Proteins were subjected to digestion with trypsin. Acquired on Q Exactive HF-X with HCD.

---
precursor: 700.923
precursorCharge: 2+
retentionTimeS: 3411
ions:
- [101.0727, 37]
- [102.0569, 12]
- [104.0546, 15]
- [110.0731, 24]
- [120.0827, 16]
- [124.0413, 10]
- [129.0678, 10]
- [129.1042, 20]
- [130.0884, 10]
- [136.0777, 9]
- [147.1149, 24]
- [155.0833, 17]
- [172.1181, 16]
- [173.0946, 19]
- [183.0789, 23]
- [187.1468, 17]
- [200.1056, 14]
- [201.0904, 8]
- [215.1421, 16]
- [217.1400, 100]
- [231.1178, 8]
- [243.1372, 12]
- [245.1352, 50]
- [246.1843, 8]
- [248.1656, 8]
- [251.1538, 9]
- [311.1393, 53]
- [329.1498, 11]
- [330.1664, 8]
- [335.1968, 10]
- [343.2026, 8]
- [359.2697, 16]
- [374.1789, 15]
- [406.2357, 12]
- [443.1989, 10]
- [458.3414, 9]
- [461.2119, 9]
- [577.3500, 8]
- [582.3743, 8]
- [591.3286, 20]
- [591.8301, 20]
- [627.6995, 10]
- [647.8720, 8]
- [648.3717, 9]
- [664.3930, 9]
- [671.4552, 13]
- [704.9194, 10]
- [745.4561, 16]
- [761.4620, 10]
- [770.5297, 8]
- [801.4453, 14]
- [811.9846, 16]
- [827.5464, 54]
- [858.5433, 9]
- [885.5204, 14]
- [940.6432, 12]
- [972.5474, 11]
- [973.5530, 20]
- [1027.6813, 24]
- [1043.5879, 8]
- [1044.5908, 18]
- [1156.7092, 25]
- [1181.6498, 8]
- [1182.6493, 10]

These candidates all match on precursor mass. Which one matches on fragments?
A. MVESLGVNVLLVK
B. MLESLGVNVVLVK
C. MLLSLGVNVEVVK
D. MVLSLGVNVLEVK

Answer: B (MLESLGVNVVLVK). Tally of matched b and y ions: 4 for A, 10 for B, 4 for C and 3 for D.

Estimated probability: 0.99
Ions assigned: 147.1149 -> y(1) | 246.1843 -> y(2) | 359.2697 -> y(3) | 458.3414 -> y(4) | 671.4552 -> y(6) | 770.5297 -> y(7) | 827.5464 -> y(8) | 1156.7092 -> y(11) | 245.1352 -> b(2) | 374.1789 -> b(3) | 461.2119 -> b(4) | 129.1042 -> y(1)-H2O | 130.0884 -> y(1)-NH3 | 443.1989 -> b(4)-H2O | 217.1400 -> a(2) | 102.0569 -> imm(E) | 104.0546 -> imm(M)